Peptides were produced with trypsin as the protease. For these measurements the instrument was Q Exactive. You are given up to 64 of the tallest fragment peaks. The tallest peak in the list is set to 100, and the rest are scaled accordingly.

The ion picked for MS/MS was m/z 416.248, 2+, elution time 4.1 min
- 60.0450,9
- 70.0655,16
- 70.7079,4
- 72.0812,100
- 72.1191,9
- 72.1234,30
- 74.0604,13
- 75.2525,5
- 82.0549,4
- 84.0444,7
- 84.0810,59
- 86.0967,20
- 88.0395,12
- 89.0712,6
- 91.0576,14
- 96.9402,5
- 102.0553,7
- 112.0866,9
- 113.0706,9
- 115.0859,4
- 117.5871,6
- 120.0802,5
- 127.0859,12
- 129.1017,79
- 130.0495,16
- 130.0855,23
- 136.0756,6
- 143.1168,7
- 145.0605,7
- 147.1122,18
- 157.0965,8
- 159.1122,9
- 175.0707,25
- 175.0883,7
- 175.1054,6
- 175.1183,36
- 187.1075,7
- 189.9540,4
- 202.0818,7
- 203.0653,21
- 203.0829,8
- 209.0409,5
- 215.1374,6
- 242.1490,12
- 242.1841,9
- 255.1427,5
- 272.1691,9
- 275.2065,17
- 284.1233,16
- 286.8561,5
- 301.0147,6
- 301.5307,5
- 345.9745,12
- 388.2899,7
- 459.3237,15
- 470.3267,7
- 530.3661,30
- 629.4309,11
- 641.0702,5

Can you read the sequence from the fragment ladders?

The neutral mass is 830.481 Da for the 2+ precursor at m/z 416.248.

Stepping through the y ions from the C-terminus, beginning from water plus a proton (19.018):
y1 147.1122: +128.0944 = K
y2 275.2065: +128.0943 = K
y3 388.2899: +113.0834 = L/I
y4 459.3237: +71.0338 = A
y5 530.3661: +71.0424 = A
y6 629.4309: +99.0648 = V
Last y ion to whole peptide (MH+): 202.06 = a gap (could be A + M, or D + S, in either order)

Partial sequence: (202.06 Da)VAALKK. Read L as L or I.

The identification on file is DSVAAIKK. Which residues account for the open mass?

DS accounts for the 202.06 gap (calc. 202.059).
Peptide mass: 830.486 Da (calculated).

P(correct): 0.99
Ion assignments:
72.0812: immonium V
129.1017: y1-H2O
84.0810: immonium K-NH3
530.3661: y5
175.0707: a2
130.0855: y1-NH3
203.0653: b2
86.0967: immonium L/I
147.1122: y1
275.2065: y2
284.1233: b3-H2O
459.3237: y4
242.1490: VAA internal
88.0395: a1
629.4309: y6
60.0450: immonium S
388.2899: y3